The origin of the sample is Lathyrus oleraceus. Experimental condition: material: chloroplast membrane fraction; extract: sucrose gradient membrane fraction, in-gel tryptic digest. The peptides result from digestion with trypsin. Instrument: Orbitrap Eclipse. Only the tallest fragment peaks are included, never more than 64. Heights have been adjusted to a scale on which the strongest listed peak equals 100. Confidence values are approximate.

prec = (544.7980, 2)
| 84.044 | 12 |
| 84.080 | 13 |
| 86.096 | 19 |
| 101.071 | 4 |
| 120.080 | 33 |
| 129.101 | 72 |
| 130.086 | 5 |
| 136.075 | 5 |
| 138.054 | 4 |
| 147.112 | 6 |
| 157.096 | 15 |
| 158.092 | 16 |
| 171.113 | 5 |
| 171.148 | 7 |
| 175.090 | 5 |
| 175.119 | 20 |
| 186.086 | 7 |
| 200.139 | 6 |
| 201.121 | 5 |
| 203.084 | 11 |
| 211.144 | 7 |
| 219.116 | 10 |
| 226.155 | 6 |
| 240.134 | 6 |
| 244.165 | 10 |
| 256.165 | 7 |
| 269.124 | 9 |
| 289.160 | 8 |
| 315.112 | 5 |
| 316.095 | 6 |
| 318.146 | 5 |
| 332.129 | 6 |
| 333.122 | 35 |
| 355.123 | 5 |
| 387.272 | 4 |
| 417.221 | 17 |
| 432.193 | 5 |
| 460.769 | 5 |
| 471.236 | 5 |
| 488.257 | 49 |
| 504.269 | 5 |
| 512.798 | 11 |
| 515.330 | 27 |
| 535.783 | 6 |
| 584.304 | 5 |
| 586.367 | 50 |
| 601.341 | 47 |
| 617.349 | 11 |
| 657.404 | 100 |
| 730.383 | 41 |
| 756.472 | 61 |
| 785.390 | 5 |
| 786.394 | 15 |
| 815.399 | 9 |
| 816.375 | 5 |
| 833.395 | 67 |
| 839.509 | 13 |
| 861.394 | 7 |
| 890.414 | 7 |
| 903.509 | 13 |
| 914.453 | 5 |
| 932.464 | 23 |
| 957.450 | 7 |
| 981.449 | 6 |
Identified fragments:
m/z 175.119: y1
m/z 387.272: y3
m/z 515.330: y5
m/z 586.367: y6
m/z 657.404: y7
m/z 756.472: y8
m/z 903.509: y9
m/z 186.086: b2
m/z 333.122: b3
m/z 432.193: b4
m/z 815.399: b9
m/z 839.509: y9-CH4SO
m/z 269.124: b3-CH4SO
m/z 315.112: b3-H2O
m/z 316.095: b3-NH3
m/z 158.092: a2
m/z 512.798: p-CH4SO²⁺
m/z 318.146: AM[Oxidation]V internal
m/z 86.096: Imm-L/I
Candidate peptides:
* NAM[Oxidation]VAAGALVR (prob. 0.99)
Modified residues: oxidation on M3
Elemental formula: C45H81N15O14S
Calculated mass: 1087.5808 Da
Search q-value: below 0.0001
Protein match: Gamma carbonic anhydrase 2 (KIW84_050530, A0A9D4WJY9)
Residues: 160-170